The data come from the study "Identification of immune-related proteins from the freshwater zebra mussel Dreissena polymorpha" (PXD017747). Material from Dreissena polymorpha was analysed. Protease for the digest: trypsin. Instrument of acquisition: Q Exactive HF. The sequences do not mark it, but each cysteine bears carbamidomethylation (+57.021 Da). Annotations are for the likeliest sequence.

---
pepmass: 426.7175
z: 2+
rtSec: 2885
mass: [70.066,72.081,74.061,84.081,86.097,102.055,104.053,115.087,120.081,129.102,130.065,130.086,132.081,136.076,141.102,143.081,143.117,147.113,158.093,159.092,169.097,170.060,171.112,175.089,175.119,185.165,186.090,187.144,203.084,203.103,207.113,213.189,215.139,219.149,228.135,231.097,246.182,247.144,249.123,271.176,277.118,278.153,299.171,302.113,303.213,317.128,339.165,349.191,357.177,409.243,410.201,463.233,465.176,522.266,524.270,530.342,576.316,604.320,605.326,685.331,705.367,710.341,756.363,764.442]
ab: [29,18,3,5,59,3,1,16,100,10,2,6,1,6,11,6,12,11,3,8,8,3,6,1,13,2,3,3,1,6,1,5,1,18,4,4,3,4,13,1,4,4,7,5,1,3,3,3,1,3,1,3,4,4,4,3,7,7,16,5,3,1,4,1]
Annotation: 84.081 -> imm. K-NH3, 86.097 -> imm. L/I, 102.055 -> imm. E, 104.053 -> imm. M, 120.081 -> imm. F, 129.102 -> y1-H2O, 130.086 -> y1-NH3, 147.113 -> y1, 175.089 -> int(AM-CO), 203.084 -> int(AM), 228.135 -> int(LN), 249.123 -> a2, 277.118 -> b2, 278.153 -> y2, 299.171 -> int(LNA), 317.128 -> int(NAM), 339.165 -> int(ELN-H2O), 349.191 -> y3, 357.177 -> int(ELN), 463.233 -> y4, 576.316 -> y5, 705.367 -> y6
Proposed peptide: FELNAMK
P(correct): 99%
Modified residues: none | Monoisotopic mass: 851.4211 Da | Precursor error: -0.8 ppm | Order not shown by the fragments: none